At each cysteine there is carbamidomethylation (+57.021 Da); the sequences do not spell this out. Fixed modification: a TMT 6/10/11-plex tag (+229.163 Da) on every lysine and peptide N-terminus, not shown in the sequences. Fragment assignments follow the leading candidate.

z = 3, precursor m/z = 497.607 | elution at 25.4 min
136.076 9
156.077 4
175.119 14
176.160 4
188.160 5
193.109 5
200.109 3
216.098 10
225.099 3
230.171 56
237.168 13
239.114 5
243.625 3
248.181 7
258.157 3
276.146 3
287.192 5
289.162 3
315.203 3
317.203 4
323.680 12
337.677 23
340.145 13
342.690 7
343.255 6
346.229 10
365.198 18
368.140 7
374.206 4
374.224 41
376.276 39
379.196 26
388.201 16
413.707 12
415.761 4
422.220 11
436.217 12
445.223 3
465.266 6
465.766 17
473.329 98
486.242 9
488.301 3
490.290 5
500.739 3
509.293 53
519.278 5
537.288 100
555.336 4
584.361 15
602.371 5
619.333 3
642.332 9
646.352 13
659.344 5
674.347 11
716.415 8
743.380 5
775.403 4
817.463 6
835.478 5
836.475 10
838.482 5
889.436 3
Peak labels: [(136.076, "immonium Y"), (216.098, "int TN"), (230.171, "cleaved tag"), (237.168, "y(2)++"), (239.114, "int HT"), (287.192, "b(1)+"), (337.677, "b(4)++"), (346.229, "a(2)+"), (374.224, "b(2)+"), (376.276, "y(1)+"), (379.196, "b(5)-H2O++"), (388.201, "b(5)++"), (436.217, "b(6)-H2O++"), (445.223, "b(6)++"), (473.329, "y(2)+"), (500.739, "b(7)-H2O++"), (509.293, "a(3)+"), (519.278, "b(3)-H2O+"), (537.288, "b(3)+"), (584.361, "y(3)-H2O+"), (602.371, "y(3)+"), (646.352, "a(4)+"), (674.347, "b(4)+"), (716.415, "y(4)+"), (817.463, "y(5)+"), (889.436, "b(6)+")]
Top hit: GSYHTNEPK (99%)
Modifications: only the fixed ones; Molecular formula: C60[13C]8H105N15[15N]2O20; Theoretical neutral mass: 1489.7931 Da; Protein: Contactin-associated protein 1 (Cntnap1, O54991); Observed mass: 1489.799 Da; Residues the ladder does not order: none

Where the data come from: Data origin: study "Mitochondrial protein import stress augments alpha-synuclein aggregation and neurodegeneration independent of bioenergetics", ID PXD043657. The origin of the sample is Mus musculus. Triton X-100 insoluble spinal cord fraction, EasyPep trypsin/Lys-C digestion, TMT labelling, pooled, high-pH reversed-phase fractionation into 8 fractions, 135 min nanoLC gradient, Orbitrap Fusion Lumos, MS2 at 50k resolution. Conditions of this sample: material: spinal cord, Triton X-100 insoluble fraction; extract: 0.5% Triton X-100 insoluble fraction. Enzymatic digestion was performed using trypsin. Run on Orbitrap Fusion Lumos.